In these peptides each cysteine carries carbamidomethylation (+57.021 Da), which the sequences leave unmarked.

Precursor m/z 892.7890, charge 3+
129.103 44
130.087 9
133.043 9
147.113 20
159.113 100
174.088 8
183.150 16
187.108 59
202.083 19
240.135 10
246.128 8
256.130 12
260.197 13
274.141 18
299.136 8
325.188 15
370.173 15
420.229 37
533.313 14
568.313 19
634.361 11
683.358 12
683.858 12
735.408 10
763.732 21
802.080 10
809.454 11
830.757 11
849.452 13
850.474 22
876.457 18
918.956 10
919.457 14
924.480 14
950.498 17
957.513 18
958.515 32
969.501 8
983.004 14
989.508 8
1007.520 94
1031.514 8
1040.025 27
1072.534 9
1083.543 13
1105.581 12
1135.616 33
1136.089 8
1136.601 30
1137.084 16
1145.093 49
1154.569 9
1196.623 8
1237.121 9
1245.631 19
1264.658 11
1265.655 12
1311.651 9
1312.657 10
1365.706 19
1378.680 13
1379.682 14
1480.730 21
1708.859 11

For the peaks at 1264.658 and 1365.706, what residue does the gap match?
The gap comes to 101.048. The residue that fits is threonine (T), residue mass 101.048.

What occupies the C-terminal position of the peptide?
That is lysine (K).

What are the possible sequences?
- SVSNPINKENIDTEKGTNTTLCIK [99%]

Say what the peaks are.
a2 at 159.11; y9 at 1007.52; b2 at 187.11; y20^2 at 1145.09; y1-18 at 129.10; y3 at 420.23; y10 at 1135.62; y10 isotope at 1136.60; y18^2 at 1040.03; y13 at 1480.73; y1 at 147.11; internal SN at 202.08; y12 at 1365.71; y10^2 at 568.31; y22^2 at 1245.63; b3 at 274.14; y8 at 950.50; internal NPI at 325.19; b4-18 at 370.17; y4 at 533.31; y17^2 at 983.00; y16^2 isotope at 919.46; b10 at 1083.54; y7 at 849.45; y2 at 260.20; y12^2 isotope at 683.86; y11 isotope at 1265.66; y12^2 at 683.36; b3-18 at 256.13; b16-18 at 1708.86; y22^3 at 830.76; y5 at 634.36; y11 at 1264.66; y16^2 at 918.96; y6 at 735.41; b12 isotope at 1312.66; y1-17 at 130.09; b20^2 at 1072.53; b12 at 1311.65; immonium C(cam) at 133.04; y22-17^2 at 1237.12; internal SN-28 at 174.09; b9 at 969.50; b11 at 1196.62; y9-18 at 989.51; y20-18^2 at 1136.09; y18-17^2 at 1031.51; internal SNP at 299.14